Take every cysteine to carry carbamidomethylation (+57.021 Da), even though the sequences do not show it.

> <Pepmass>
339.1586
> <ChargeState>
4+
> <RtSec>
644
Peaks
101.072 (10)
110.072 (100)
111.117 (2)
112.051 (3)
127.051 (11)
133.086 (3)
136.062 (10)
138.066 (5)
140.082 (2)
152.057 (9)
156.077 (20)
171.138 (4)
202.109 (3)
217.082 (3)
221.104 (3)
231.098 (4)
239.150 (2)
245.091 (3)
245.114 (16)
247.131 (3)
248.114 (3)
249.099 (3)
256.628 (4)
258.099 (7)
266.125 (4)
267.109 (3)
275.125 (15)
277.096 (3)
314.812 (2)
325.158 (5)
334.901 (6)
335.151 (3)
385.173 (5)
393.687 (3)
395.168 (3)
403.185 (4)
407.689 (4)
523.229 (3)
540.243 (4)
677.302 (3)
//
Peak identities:
ion	m/z
immonium Q	101.07
immonium H	110.07
b_2(2+)	138.07
y_1	156.08
a_2	247.13
y_2-H2O	266.13
y_2-NH3	267.11
b_2	275.13
b_7(3+)	314.81
p-NH3(4+)	334.90
p-NH3(4+)+i	335.15
b_3-H2O	385.17
y_3-NH3	395.17
b_3	403.19
b_6(2+)	407.69
y_4-NH3	523.23
b_4	540.24
b_5	677.30
ID: HHQHHHQQQH (confident)
Molecular formula: C56H76N26O15 | Monoisotopic mass: 1352.5983 Da | Matched intensity: 65% | Source protein: Non-POU domain-containing octamer-binding protein (NONO, Q15233) | Organism: Homo sapiens | Neutral mass: 1352.605 Da

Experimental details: The sample comes from Homo sapiens. Sample conditions: strain: SH-SY5Y; material: cells; genotype: tetracycline-inducible TrkA expression, induced; treatment: NGF, unstimulated control (SILAC mix); method: Q Exactive, triple SILAC labelling; extract: phosphopeptides, SCX fractionation and TiO2 enrichment; silac time points: 0, 10, 45 min; fraction: SCX S09_S10_S11. The peptide ions were fragmented by HCD.